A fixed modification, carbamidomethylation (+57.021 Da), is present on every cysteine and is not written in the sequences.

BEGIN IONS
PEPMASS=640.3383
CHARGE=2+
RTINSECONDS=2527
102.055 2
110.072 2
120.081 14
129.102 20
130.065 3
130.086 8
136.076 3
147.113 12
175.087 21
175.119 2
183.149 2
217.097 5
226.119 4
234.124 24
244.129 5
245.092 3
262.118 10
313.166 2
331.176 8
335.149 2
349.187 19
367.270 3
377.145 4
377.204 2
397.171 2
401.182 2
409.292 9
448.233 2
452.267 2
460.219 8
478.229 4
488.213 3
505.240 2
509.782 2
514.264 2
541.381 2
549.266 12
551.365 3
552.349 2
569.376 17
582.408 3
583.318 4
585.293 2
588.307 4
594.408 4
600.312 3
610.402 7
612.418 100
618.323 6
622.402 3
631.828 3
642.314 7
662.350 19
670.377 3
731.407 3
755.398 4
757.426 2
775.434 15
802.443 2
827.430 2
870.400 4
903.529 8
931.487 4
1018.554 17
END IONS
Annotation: [(147.113, "y1+"), (349.187, "y2+"), (478.229, "y3+"), (549.266, "y4+"), (662.350, "y5+"), (775.434, "y6+"), (903.529, "y7+"), (452.267, "y7++"), (1018.554, "y8+"), (509.782, "y8++"), (583.318, "y9++"), (262.118, "b2+"), (377.145, "b3+"), (505.240, "b4+"), (618.323, "b5+"), (731.407, "b6+"), (802.443, "b7+"), (931.487, "b8+"), (129.102, "y1-H2O+"), (130.086, "y1-NH3+"), (331.176, "y2-H2O+"), (460.219, "y3-H2O+"), (757.426, "y6-H2O+"), (245.092, "b2-NH3+"), (488.213, "b4-NH3+"), (600.312, "b5-H2O+"), (234.124, "a2+"), (631.828, "p-NH3++"), (244.129, "int DK"), (102.055, "imm E"), (120.081, "imm F")]
Rank 1: NFDKILAEW(ox)K, probability 0.90
Calculated mass: 1278.6608 Da | Explained intensity: 51% | Cleavages seen: 9 of 9 | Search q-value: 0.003 | Residues the ladder does not order: none

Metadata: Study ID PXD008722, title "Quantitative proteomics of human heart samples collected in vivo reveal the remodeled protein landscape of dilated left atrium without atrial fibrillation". This one is from Homo sapiens. Recorded for this sample: material: right atrium biopsy; clinical group: mitral valve regurgitation; fraction: 1. Proteins were digested with trypsin. Instrument: Q Exactive (fragmentation by HCD).